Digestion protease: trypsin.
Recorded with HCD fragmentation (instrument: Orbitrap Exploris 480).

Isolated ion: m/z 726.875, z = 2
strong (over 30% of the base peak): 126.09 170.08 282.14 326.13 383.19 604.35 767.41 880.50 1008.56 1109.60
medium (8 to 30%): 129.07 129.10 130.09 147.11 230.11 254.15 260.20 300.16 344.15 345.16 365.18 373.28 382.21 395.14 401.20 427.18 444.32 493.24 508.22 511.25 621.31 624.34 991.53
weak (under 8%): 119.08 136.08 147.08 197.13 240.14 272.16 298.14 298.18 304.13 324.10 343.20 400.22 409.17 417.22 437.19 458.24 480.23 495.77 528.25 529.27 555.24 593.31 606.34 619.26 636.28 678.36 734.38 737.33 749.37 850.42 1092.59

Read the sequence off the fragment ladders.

Taking the precursor at m/z 726.875 with its charge of 2+, we get a neutral mass of 1451.735 Da.

y ions: C-terminus first, starting mass water plus a proton (19.018):
y1 147.11: +128.09 = K
y2 260.20: +113.09 = L/I
y3 373.28: +113.08 = L/I
y4 444.32: +71.04 = A
y5 604.35: +160.03 = C(+57.02)
y6 767.41: +163.06 = Y
y7 880.50: +113.09 = L/I
y8 1008.56: +128.06 = Q
y9 1109.60: +101.04 = T
Mass difference, last y ion to MH+: 343.14 = a stretch of undetermined residues

Partial sequence: (343.14 Da)TQLYC[+57.0215]ALLK. Leu and Ile weigh the same, so both are written L.

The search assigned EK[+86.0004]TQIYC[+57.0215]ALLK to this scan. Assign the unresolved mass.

- EK[+86.0004]: calculated 343.138, observed 343.14
The peptide's calculated mass is 1451.733 Da.

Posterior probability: 0.99
Peak assignments: 767.41 y6; 1109.60 y9; 880.50 y7; 604.35 y5; 326.13 b2-H2O; 1008.56 y8; 147.11 y1; 230.11 internal TQ; 508.22 internal IYC[+57.0215]A; 260.20 y2; 395.14 internal YC[+57.0215]A; 444.32 y4; 991.53 y8-NH3; 373.28 y3; 345.16 internal C[+57.0215]AL; 129.10 y1-H2O; 130.09 y1-NH3; 344.15 b2; 427.18 b3-H2O; 136.08 immonium Y; 343.20 internal TQI; 458.24 internal C[+57.0215]ALL; 1092.59 y9-NH3; 437.19 internal IYC[+57.0215]; 324.10 internal YC[+57.0215]; 555.24 b4-H2O